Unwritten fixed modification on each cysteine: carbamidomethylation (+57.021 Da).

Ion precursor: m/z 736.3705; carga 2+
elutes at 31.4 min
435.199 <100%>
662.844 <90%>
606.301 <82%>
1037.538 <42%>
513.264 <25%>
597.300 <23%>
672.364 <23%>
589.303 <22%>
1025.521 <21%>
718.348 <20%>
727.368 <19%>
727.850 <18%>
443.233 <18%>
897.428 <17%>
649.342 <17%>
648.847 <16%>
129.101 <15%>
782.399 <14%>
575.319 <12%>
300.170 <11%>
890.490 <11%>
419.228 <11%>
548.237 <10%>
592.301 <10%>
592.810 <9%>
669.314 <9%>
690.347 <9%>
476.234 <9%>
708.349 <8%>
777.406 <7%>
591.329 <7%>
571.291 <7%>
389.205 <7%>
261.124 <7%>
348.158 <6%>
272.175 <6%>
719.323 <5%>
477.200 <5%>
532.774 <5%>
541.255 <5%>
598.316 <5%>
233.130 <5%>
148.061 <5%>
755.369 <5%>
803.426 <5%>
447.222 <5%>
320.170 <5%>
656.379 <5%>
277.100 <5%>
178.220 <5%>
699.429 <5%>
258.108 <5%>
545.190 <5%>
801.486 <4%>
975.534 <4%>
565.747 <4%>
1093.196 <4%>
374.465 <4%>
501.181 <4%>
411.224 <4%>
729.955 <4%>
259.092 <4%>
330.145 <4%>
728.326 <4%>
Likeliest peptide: RYDPHLDKWIE
Certainty: 0.99
Modifications: none; Molecular formula: C68H98N18O19; Theoretical neutral mass: 1470.7256 Da; Cleavages seen: 8 of 10; Measured neutral mass: 1470.726 Da
Assignments:
148.061: y1
272.175: internal WI-CO
300.170: internal WI
320.170: b2
435.199: b3
447.222: y3
513.264: b8 2+
575.319: y4
591.329: internal PHLDK
597.300: b9-H2O 2+
606.301: b9 2+
662.844: b10 2+
669.314: b5
690.347: y5
727.368: parent-H2O 2+
727.850: parent-NH3 2+
777.406: internal PHLDKW
782.399: b6
803.426: y6
897.428: b7
1025.521: b8
1037.538: y8

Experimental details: Conditions of this sample: run type: standard. Fragmentation = HCD. Sample: chemically synthesised peptides.